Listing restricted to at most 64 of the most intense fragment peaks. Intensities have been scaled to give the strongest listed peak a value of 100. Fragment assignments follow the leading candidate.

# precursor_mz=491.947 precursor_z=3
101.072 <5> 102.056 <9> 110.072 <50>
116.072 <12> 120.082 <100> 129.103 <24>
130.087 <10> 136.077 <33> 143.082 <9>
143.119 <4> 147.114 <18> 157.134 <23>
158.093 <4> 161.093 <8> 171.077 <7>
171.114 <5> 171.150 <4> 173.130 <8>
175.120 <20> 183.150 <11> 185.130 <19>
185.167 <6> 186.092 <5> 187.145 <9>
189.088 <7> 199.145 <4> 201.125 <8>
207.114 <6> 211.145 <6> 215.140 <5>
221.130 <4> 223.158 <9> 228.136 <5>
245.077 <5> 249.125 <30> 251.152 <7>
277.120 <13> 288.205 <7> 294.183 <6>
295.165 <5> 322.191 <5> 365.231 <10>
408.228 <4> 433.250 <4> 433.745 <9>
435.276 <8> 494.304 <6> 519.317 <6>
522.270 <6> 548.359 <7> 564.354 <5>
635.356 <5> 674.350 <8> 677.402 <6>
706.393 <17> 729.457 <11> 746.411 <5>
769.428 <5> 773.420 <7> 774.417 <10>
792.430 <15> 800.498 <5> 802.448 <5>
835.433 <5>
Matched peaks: 101.072 immonium Q, 102.056 immonium E, 110.072 immonium H, 158.093 y1-NH3, 175.120 y1, 223.158 a2, 251.152 b2, 288.205 y2, 564.354 b5, 674.350 y5, 773.420 y6
Candidate: HISILHVEQEIR
Match probability: 0.99
PTMs: none
Monoisotopic mass: 1472.8100 Da
Bonds covered: 6 of 11
Organism: Candida albicans
Measured neutral mass: 1472.819 Da
Probable second peptide in the scan: STDEIIFR, 2+, precursor 490.76. Ions: 189.088 b2, 322.191 y2, 435.276 y3, 548.359 y4, 677.402 y5, 792.430 y6

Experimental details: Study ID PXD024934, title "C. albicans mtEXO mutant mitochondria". This one is from Candida albicans. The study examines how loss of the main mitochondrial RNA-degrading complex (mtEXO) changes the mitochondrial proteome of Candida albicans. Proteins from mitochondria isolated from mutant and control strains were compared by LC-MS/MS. Sample details: material: isolated mitochondria; extract: FASP trypsin digest. Digest: trypsin. Instrument = LTQ Orbitrap Elite; fragmentation = HCD.